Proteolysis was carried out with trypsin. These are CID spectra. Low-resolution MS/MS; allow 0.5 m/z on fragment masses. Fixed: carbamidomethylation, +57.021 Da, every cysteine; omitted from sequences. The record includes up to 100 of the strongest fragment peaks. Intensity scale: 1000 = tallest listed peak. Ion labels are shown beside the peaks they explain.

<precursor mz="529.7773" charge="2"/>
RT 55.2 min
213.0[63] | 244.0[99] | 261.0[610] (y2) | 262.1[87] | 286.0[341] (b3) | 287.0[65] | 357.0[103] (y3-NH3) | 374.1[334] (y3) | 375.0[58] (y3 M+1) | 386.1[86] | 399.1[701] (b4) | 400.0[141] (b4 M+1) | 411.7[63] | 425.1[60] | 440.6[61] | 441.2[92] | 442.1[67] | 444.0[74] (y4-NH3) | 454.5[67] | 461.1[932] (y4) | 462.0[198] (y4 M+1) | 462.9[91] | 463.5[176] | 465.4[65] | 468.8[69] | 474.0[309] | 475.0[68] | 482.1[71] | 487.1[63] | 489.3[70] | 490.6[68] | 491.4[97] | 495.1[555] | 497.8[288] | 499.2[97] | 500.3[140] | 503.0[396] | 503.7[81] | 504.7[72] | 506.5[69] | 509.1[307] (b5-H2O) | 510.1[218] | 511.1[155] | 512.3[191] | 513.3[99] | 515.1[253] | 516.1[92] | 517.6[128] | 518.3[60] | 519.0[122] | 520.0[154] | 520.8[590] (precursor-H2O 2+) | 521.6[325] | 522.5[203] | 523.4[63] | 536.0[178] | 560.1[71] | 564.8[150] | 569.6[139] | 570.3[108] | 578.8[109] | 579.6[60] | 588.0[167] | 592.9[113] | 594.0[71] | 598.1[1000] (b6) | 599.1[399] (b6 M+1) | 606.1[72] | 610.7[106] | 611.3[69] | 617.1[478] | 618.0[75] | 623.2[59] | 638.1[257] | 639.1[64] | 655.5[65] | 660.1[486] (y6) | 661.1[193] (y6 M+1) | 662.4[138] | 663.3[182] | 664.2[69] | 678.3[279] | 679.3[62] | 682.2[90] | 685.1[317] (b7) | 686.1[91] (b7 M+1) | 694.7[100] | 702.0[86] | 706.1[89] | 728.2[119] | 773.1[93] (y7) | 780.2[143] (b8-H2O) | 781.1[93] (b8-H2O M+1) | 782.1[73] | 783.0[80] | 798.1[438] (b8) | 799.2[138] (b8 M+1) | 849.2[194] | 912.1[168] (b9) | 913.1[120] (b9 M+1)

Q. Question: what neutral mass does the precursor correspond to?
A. Neutral mass = 2 × (m/z − 1.00728) = 1057.540 Da.

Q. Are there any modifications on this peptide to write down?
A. Negative.

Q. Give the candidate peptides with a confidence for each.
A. DGLLQASLNQ (0.95)

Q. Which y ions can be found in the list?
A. y2, y3, y4, y6 and y7.

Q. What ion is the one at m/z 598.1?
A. That peak, m/z 598.1, is b6: the first 6 residues (DGLLQA), charge 1+.

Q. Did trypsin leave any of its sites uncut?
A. No site was missed.

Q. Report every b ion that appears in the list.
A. b3, b4, b6, b7, b8 and b9.